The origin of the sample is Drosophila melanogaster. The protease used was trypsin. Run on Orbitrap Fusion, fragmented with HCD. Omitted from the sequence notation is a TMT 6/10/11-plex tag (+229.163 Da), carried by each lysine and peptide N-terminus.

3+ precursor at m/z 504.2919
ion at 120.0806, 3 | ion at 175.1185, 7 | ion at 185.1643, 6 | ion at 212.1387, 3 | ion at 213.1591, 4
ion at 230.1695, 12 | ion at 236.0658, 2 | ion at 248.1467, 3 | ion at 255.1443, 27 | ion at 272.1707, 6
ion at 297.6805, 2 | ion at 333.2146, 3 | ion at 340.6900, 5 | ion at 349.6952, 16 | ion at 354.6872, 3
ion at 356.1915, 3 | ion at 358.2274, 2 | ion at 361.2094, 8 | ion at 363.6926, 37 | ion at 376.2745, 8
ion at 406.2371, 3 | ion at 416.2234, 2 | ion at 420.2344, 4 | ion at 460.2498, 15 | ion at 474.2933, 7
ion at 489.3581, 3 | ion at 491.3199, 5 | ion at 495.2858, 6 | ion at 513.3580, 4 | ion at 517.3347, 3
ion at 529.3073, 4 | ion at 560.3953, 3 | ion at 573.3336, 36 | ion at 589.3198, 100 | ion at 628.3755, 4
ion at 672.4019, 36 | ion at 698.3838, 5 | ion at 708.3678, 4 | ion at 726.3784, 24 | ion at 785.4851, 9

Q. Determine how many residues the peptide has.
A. A total of 11 residues.

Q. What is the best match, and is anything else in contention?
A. MLDHLVISTPR
Certainty: 99%

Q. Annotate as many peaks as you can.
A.
- y1, 175.12
- y2, 272.17
- y4, 460.25
- y5, 573.33
- y6, 672.40
- y7, 785.49
- b1, 361.21
- b2, 474.29
- b3, 589.32
- b4, 726.38
- b4^2, 363.69
- b5^2, 420.23
- y2-17, 255.14
- y3-17, 356.19
- b4-18, 708.37
- b4-18^2, 354.69
- a1, 333.21
- a4, 698.38
- internal-LV-28, 185.16
- internal-LV, 213.16
- intact tag, 230.17

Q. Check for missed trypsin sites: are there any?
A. No.

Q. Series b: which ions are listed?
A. b1, b2, b3, b4 and b5.

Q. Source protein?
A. Serine/threonine-protein kinase mTor (mTor, Q9VK45), residues 732 to 742 (other genes whose proteins hold it: 1).

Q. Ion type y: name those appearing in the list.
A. y1, y2, y4, y5, y6 and y7.